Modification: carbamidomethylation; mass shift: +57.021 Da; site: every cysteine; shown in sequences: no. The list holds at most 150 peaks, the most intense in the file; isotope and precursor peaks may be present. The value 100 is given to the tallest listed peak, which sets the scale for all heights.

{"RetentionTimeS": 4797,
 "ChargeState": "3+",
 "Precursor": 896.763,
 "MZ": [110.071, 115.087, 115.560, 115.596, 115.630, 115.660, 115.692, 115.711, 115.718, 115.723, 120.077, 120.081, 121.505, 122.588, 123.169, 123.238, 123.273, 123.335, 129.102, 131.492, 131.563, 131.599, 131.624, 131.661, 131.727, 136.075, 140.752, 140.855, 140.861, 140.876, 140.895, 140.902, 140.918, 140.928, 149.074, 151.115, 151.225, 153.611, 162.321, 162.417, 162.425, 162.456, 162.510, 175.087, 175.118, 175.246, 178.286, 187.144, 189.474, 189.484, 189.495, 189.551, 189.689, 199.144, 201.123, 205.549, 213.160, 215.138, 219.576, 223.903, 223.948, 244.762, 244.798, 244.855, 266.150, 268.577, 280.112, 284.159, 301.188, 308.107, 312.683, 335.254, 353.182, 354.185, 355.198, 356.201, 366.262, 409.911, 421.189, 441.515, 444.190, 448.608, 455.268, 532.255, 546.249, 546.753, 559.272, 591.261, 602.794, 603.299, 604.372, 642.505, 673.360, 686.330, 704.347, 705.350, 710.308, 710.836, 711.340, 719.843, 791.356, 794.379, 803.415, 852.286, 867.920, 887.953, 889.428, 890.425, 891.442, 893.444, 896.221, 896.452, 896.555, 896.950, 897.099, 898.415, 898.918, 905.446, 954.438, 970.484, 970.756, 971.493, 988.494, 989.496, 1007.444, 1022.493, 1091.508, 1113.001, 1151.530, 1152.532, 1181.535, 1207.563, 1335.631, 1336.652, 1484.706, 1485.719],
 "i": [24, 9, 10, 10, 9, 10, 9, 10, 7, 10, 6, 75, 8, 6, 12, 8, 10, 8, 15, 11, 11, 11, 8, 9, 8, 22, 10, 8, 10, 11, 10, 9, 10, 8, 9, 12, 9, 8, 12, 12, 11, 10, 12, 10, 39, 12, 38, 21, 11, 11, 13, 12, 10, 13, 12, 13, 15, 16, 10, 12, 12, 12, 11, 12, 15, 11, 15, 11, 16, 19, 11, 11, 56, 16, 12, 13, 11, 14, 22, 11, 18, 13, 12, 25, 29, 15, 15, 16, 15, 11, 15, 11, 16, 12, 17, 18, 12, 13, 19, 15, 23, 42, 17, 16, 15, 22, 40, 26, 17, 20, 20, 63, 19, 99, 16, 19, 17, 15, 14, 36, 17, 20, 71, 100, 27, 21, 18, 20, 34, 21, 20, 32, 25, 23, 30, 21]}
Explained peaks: y1 (175.118); y6 (794.379); y7 (893.444); y8 (1022.493); y9 (1151.530); y12 (1484.706); y14^2 (867.920); b2 (215.138); b6 (711.340); b9 (954.438); b10 (1091.508); b10^2 (546.249); b11^2 (602.794); b13^2 (719.843); b16^2 (898.415); b13-18^2 (710.836); b16-18^2 (889.428); a2 (187.144); imm(H) (110.071); imm(F) (120.081); b10^2 13C (546.753); b11^2 13C (603.299); b16^2 13C (898.918); y9 13C (1152.532); y12 13C (1485.719)
Proposed sequence: TLLHDMDAGHLSFVEEVFENQTR
Reliability: 99%
Bond coverage: 11 of 22 | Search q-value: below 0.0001 | Protein match: Dysferlin (DYSF, O75923) | Residues: 937-959 | Protein's organism: Homo sapiens | Observed mass: 2687.267 Da | Order not shown by the fragments: T1-L2, L3-M6, D7-G9, S12-F13, F18-T22

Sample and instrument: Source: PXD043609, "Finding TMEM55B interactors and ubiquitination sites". Organism(s): Homo sapiens. The study asks how the lysosomal protein TMEM55B coordinates cellular responses to oxidative stress. GFP-tagged TMEM55B (wild type or the PPXY-motif mutant P66A) was immunoprecipitated from U2OS cells treated with or without sodium arsenite, and the interactors and ubiquitination sites of TMEM55B were identified by mass spectrometry. The sample: strain: U2OS; material: cells; genotype: overexpression of TMEM55B-GFP; extract: GFP immunoprecipitation, gel bands. The protein sample was treated with trypsin for digestion. MS instrument: Orbitrap Fusion Lumos | fragmentation: HCD.